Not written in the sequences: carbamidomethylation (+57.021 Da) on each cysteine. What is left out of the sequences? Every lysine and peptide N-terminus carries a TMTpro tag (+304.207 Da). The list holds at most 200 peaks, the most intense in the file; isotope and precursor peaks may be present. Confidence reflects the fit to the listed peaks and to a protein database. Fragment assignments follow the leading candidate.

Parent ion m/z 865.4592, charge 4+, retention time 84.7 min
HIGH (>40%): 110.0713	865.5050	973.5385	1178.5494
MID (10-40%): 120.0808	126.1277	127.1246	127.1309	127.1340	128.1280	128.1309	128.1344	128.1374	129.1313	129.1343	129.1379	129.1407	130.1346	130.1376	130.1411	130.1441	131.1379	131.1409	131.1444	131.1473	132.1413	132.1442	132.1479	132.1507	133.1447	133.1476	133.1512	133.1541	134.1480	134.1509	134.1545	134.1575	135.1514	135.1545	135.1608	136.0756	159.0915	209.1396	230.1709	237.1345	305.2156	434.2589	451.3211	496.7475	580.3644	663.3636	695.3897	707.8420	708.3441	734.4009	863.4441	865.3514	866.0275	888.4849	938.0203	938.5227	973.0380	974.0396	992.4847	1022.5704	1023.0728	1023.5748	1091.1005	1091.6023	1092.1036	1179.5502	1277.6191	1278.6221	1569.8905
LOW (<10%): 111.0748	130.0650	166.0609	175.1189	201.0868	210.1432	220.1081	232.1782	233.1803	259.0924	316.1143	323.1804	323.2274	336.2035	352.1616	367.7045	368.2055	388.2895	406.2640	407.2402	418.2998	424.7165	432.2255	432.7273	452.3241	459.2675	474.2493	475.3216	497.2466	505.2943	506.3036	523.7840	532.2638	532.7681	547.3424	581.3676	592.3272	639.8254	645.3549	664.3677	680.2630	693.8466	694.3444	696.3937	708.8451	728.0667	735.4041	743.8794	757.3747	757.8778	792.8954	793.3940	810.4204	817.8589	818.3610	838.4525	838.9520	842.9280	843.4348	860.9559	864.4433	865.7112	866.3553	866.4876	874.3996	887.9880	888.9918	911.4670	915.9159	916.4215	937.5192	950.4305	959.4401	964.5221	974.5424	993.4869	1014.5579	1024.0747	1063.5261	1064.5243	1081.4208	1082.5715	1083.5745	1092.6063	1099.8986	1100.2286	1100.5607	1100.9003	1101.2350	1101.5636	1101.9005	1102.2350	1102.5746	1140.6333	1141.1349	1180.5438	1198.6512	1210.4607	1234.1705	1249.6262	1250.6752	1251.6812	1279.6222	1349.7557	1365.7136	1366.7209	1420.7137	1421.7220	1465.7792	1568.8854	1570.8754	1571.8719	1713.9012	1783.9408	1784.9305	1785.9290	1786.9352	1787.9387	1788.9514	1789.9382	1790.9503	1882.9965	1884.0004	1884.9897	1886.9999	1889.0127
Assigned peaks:
y1+ +K 451.3211
y2+ +E 580.3644
y3+ +D 695.3897
y4+ +D 810.4204
y5+ +T 911.4670
y11+ 1420.7137
y13++ +VR 838.4525
y14++ +V 887.9880
y15++ +V 937.5192
y16++ +A 973.0380
y17++ +V 1022.5704
y18++ +H 1091.1005
y19++ +V 1140.6333
b1+ +E 434.2589
b2+ +A 505.2943
b3+ +S 592.3272
b4+ +A 663.3636
b5+ +A 734.4009
b6+ +E 863.4441
b7+ +E 992.4847
b8+ +A 1063.5261
b9+ +D 1178.5494
b10+ +V 1277.6191
b11++ +H 707.8420
b12++ +V 757.3747
b13++ +A 792.8954
y4-NH3+ 793.3940
y9-NH3+ 1249.6262
y16-NH3++ 964.5221
b4-H2O+ 645.3549
a1+ 406.2640
precursor-NH3++++ 860.9559
internal AE 201.0868
internal VH-CO 209.1396
internal VH 237.1345
internal EE 259.0924
internal EAD 316.1143
internal VHV 336.2035
internal DVH 352.1616
internal VHVA 407.2402
immonium H 110.0713
intact tag 305.2156
reporter ion 126.1277
reporter ion 127.1246
reporter ion 127.1309
reporter ion 127.1340
reporter ion 128.1280
reporter ion 128.1309
reporter ion 128.1344
reporter ion 128.1374
reporter ion 129.1313
reporter ion 129.1343
reporter ion 129.1379
reporter ion 129.1407
reporter ion 130.1346
reporter ion 130.1376
reporter ion 130.1411
reporter ion 130.1441
reporter ion 131.1379
reporter ion 131.1409
reporter ion 131.1444
reporter ion 131.1473
reporter ion 132.1413
reporter ion 132.1442
reporter ion 132.1479
reporter ion 132.1507
reporter ion 133.1447
reporter ion 133.1476
reporter ion 133.1512
reporter ion 133.1541
reporter ion 134.1480
reporter ion 134.1509
reporter ion 134.1545
reporter ion 134.1575
reporter ion 135.1514
reporter ion 135.1545
reporter ion 135.1608
immonium H isotope 111.0748
internal VH-CO isotope 210.1432
y1+ isotope 452.3241
y2+ isotope 581.3676
b4+ isotope 664.3677
y3+ isotope 696.3937
b11++ isotope 708.3441
b11++ 2nd isotope 708.8451
b5+ isotope 735.4041
b12++ isotope 757.8778
y13++ isotope 838.9520
b6+ isotope 864.4433
y14++ isotope 888.4849
y14++ 2nd isotope 888.9918
y15++ isotope 938.0203
y15++ 2nd isotope 938.5227
y16++ isotope 973.5385
y16++ 2nd isotope 974.0396
y16++ 3rd isotope 974.5424
b7+ isotope 993.4869
y17++ isotope 1023.0728
y17++ 2nd isotope 1023.5748
y17++ 3rd isotope 1024.0747
b8+ isotope 1064.5243
y18++ isotope 1091.6023
y18++ 2nd isotope 1092.1036
y18++ 3rd isotope 1092.6063
y19++ isotope 1141.1349
b9+ isotope 1179.5502
b9+ 2nd isotope 1180.5438
b10+ isotope 1278.6221
b10+ 2nd isotope 1279.6222
y11+ isotope 1421.7220
Peptide: EASAAEEADVHVAVVVRPGNAGLTDDEK picked at isotope +1 (probable)
Molecular formula: C135[13C]14H243N37[15N]4O52 | Calculated monoisotopic mass: 3456.7982 Da | Explained intensity: 77% | Bonds covered: 21 of 27 | Protein's organism: Homo sapiens | Residues whose order the peaks leave open: V16-R17, P18-L23

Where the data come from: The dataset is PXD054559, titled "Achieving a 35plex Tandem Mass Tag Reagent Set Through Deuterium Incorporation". The sample originates from Homo sapiens. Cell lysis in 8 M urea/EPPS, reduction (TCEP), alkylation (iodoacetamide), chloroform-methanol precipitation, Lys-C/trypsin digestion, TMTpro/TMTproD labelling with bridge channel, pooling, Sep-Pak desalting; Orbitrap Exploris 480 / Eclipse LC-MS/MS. Sample details: material: cells. The sample was digested using trypsin. MS/MS fragmentation: HCD.